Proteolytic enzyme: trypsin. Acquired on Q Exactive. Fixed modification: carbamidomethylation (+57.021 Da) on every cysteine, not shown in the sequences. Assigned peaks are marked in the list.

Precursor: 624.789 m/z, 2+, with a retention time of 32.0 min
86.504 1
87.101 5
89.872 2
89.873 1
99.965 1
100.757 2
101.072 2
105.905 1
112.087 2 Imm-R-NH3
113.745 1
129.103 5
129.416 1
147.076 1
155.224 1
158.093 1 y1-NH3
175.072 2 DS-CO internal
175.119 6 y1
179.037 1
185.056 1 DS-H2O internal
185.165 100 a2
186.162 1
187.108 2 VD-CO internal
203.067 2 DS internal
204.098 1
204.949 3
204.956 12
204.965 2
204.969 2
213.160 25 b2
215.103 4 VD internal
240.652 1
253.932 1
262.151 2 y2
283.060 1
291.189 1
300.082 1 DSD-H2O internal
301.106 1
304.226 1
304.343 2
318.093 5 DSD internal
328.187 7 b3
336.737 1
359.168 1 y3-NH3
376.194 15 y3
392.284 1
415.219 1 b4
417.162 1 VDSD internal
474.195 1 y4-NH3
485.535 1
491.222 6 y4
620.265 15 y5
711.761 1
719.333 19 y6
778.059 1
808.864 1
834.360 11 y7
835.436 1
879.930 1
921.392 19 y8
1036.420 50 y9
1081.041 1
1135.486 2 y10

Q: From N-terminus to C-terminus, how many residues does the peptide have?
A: Peptide length = 11 residues.

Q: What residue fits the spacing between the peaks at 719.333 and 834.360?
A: Between the peaks lies a gap of 115.027, matching aspartate (D), for which the residue mass is 115.027.

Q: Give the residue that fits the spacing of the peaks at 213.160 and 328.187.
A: With a residue mass of 115.027, aspartate (D) matches the gap of 115.027.

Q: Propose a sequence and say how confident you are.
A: LVDSDVEDNSR [firm]

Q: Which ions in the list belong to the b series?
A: b2, b3 and b4.

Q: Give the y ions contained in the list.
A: y1, y2, y3, y4, y5, y6, y7, y8, y9 and y10.

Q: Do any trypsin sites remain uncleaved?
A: It has none.